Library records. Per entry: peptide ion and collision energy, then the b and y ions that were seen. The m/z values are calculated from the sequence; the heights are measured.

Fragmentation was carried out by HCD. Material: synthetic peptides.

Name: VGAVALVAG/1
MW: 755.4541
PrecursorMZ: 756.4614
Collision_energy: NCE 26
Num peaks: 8
228.134 2 b3+
327.203 5 b4+
359.229 3 y4+
398.240 18 b5+
430.266 5 y5+
511.324 100 b6+
610.392 77 b7+
681.429 39 b8+

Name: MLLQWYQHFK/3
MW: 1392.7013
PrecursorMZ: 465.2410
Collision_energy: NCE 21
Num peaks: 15
147.113 2 y1+
245.132 23 b2+
294.181 3 y2+
358.216 2 b3+
361.685 3 y5++
431.240 4 y3+
454.724 5 y6++
518.754 12 y7++
559.299 5 y4+
575.296 100 y8++
631.838 66 y9++
672.354 1 b5+
722.362 7 y5+
908.441 20 y6+
1036.500 3 y7+

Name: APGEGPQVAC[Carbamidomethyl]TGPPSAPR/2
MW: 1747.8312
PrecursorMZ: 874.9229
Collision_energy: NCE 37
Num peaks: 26
169.097 14 b2+
175.119 9 y1+
226.119 39 b3+
272.172 22 y2+
343.209 7 y3+
355.161 9 b4+
412.183 6 b5+
430.241 5 y4+
509.235 2 b6+
527.294 11 y5+
624.346 30 y6+
669.335 2 y13++
681.368 33 y7+
736.362 5 b8+
782.416 28 y8+
807.400 3 b9+
839.404 7 y17++
942.446 46 y9+
1013.483 100 y10+
1112.552 35 y11+
1125.499 3 b12+
1240.610 10 y12+
1337.663 22 y13+
1394.685 29 y14+
1523.727 4 y15+
1580.749 16 y16+

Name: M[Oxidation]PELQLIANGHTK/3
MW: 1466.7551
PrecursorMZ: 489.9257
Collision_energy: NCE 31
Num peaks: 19
147.113 4 y1+
245.095 6 b2+
248.160 5 y2+
278.646 3 y5++
314.164 4 y6++
370.706 5 y7++
374.138 7 b3+
385.219 5 y3+
427.248 2 y8++
442.241 9 y4+
487.222 15 b4+
556.284 27 y5+
615.281 48 b5+
627.321 100 y6+
660.867 2 y12++
661.332 4 b12++
728.365 44 b6+
740.405 25 y7+
853.489 6 y8+

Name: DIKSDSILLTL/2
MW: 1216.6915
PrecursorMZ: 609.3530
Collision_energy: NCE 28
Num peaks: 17
132.102 22 y1+
229.118 9 b2+
233.150 100 y2+
346.234 7 y3+
357.213 3 b3+
380.198 4 b7++
436.740 21 b8++
444.245 3 b4+
459.318 2 y4+
493.282 6 b9++
543.806 22 b10++
559.272 6 b5+
646.304 5 b6+
759.388 40 b7+
872.472 57 b8+
985.556 25 b9+
989.588 3 y9+

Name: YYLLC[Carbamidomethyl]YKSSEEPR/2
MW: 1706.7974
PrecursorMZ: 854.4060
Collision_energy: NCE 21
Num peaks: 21
272.172 100 y2+
327.134 22 b2+
401.214 27 y3+
440.218 38 b3+
553.302 12 b4+
578.259 7 y9++
617.289 14 y5+
634.801 31 y10++
691.343 57 y11++
704.321 41 y6+
713.333 6 b5+
772.874 6 y12++
832.416 37 y7+
876.396 14 b6+
995.479 30 y8+
1004.491 14 b7+
1091.523 7 b8+
1155.510 45 y9+
1268.594 15 y10+
1307.598 12 b10+
1436.640 43 b11+

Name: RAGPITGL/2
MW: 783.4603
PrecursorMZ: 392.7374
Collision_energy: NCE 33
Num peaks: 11
132.102 92 y1+
189.123 98 y2+
191.614 5 b4++
228.146 4 b2+
285.167 87 b3+
290.171 22 y3+
298.679 7 b6++
382.220 27 b4+
495.304 100 b5+
596.352 54 b6+
653.373 63 b7+

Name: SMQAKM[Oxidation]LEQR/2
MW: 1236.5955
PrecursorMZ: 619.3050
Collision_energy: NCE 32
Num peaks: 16
175.119 48 y1+
219.080 48 b2+
303.178 78 y2+
347.138 74 b3+
418.175 33 b4+
432.220 22 y3+
446.239 15 y7++
510.269 63 y8++
545.304 44 y4+
546.270 19 b5+
575.789 22 y9++
692.340 56 y5+
820.435 63 y6+
891.472 100 y7+
935.432 7 b8+
1019.530 48 y8+

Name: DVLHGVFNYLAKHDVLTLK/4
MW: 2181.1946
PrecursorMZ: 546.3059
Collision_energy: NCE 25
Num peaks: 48
147.113 9 y1+
215.103 22 b2+
260.197 2 y2+
311.171 2 b6++
328.187 2 b3+
344.716 2 y6++
361.245 6 y3+
379.905 6 y10+++
384.706 6 b7++
413.245 10 y7++
434.259 15 y11+++
441.727 11 b8++
465.246 6 b4+
472.273 13 y12+++
474.329 18 y4+
477.293 8 y8++
498.933 2 b13+++
512.811 73 y9++
521.296 27 y13+++
522.267 5 b5+
523.259 11 b9++
537.276 13 b14+++
554.319 1 y14+++
569.353 100 y10++
570.298 7 b15+++
573.326 13 y15+++
573.397 5 y5+
579.801 2 b10++
607.993 2 b16+++
619.012 49 y16+++
621.336 46 b6+
641.676 4 b17+++
650.885 67 y11++
656.707 78 y17+++
679.367 3 b12++
688.424 8 y6+
689.730 3 y18+++
707.906 40 y12++
768.404 21 b7+
781.440 18 y13++
805.410 5 b14++
825.483 12 y7+
854.944 2 b15++
859.485 11 y15++
882.447 41 b8+
962.010 2 b17++
1024.615 2 y9+
1045.510 13 b9+

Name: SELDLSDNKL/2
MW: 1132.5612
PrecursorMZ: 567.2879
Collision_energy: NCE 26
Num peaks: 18
132.102 4 y1+
217.082 100 b2+
260.197 5 y2+
330.166 14 b3+
374.240 10 y3+
445.193 25 b4+
459.251 13 y8++
489.267 10 y4+
501.741 1 b9++
558.277 16 b5+
576.299 44 y5+
645.309 2 b6+
689.383 30 y6+
760.336 1 b7+
804.410 55 y7+
917.494 64 y8+
1002.474 2 b9+
1046.536 1 y9+

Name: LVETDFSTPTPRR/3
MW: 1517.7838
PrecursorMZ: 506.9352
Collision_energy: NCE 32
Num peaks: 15
175.119 6 y1+
213.160 14 b2+
313.690 3 y5++
342.202 1 b3+
364.214 2 y6++
407.730 5 y7++
428.273 2 y3+
481.264 36 y8++
538.778 10 y9++
589.302 31 y10++
626.373 7 y5+
653.823 100 y11++
703.357 22 y12++
727.421 1 y6+
814.453 2 y7+

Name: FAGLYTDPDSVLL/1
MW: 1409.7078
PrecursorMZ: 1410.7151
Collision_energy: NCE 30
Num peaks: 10
219.113 29 b2+
245.186 9 y2+
276.134 100 b3+
389.218 61 b4+
552.282 31 b5+
643.366 87 y6+
653.329 14 b6+
768.356 66 b7+
1067.468 21 b10+
1166.536 21 b11+

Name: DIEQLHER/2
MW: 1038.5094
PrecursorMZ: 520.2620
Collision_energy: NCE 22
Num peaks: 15
175.119 17 y1+
229.118 50 b2+
304.162 27 y2+
341.685 11 y5++
358.161 18 b3+
406.206 87 y6++
441.220 54 y3+
462.749 53 y7++
486.219 25 b4+
554.305 47 y4+
599.304 14 b5+
682.363 62 y5+
736.362 16 b6+
811.406 100 y6+
865.405 12 b7+

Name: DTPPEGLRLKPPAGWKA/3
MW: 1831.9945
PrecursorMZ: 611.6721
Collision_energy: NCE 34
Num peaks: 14
217.082 45 b2+
218.150 53 y2+
315.174 8 y6++
363.700 12 y7++
404.229 6 y3+
461.251 6 y4+
532.288 5 y5+
554.311 2 b10++
629.341 11 y6+
647.393 11 y12++
711.914 9 y13++
726.393 30 y7+
760.441 100 y14++
808.967 95 y15++